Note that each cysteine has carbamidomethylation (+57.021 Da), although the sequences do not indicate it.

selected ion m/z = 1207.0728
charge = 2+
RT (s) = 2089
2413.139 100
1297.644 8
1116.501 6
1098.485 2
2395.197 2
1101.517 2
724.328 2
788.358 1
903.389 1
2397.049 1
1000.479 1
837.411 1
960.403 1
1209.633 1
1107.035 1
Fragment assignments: y6 (724.33); b7 (788.36); y7 (837.41); b8 (903.39); b9 (960.40); y8 (1000.48); b11-H2O (1098.49); y9 (1101.52); b11 (1116.50); y11 (1297.64); parent (2413.14)
Proposed peptide: SIECANLDGGVPVTYLDDYGVR (confidence 0.90)
Monoisotopic mass: 2412.1267 Da
Bond coverage: 8 of 21
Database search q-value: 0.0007
Neutral mass: 2412.131 Da
Stretches of unproven order: S1-L7, G10-V11, P12-V13, D17-R22

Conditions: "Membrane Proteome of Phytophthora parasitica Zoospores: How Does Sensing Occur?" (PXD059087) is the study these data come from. The sample material stems from Phytophthora nicotianae. Experimental condition: material: zoospore cell body membrane fraction; time: zoospore stage; medium: V8 liquid medium, then 2% water agar for 7 days, zoospores released in water; extract: membrane-enriched (Mem-PER), SDS-PAGE gel band in-gel tryptic digest. Proteins were proteolysed with trypsin. Tandem mass spectra were obtained on timsTOF Pro.